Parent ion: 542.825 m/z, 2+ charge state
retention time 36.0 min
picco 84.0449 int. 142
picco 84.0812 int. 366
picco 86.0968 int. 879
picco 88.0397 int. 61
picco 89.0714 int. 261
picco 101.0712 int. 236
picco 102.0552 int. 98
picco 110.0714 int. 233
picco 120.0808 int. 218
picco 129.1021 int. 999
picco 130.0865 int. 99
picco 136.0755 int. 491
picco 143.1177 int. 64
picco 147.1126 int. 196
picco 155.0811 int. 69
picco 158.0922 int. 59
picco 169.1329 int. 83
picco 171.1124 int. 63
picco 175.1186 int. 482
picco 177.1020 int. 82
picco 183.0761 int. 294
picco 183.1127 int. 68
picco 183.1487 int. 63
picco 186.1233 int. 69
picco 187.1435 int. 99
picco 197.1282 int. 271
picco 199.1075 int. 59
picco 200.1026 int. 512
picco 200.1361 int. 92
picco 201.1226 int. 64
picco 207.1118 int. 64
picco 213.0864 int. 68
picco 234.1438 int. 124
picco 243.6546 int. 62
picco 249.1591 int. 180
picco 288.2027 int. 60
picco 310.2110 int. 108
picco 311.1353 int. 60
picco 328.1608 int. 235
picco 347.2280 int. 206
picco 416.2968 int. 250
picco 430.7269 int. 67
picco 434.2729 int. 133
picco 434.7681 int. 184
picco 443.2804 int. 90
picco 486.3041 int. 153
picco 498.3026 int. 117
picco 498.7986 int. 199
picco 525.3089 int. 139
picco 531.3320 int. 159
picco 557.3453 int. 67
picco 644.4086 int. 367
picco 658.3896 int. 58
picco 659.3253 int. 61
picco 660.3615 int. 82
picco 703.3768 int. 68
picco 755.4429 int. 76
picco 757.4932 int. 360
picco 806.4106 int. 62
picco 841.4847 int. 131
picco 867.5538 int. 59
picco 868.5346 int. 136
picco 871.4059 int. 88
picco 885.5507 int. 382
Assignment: AQQLLDKLR (99%)
PTMs: none; Calculated monoisotopic mass: 1083.6400 Da; Explained intensity: 48%; Neutral mass: 1083.635 Da; Stretches of unproven order: A1-Q2, L5-D6
Peaks accounted for: 84.0449: imm Q-NH3 | 84.0812: imm K-NH3 | 86.0968: imm L/I | 88.0397: imm D | 101.0712: imm Q | 158.0922: y1-NH3+ | 175.1186: y1+ | 183.0761: b2-NH3+ | 200.1026: b2+ | 288.2027: y2+ | 311.1353: b3-NH3+ | 328.1608: b3+ | 416.2968: y3+ | 434.2729: y7-H2O++ | 434.7681: y7-NH3++ | 443.2804: y7++ | 498.3026: y8-H2O++ | 498.7986: y8-NH3++ | 644.4086: y5+ | 757.4932: y6+ | 885.5507: y7+

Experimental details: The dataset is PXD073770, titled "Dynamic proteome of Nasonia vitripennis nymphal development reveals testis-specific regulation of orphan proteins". Material from Nasonia vitripennis was analysed. Proteolytic enzyme: trypsin. The instrument used was Q Exactive HF.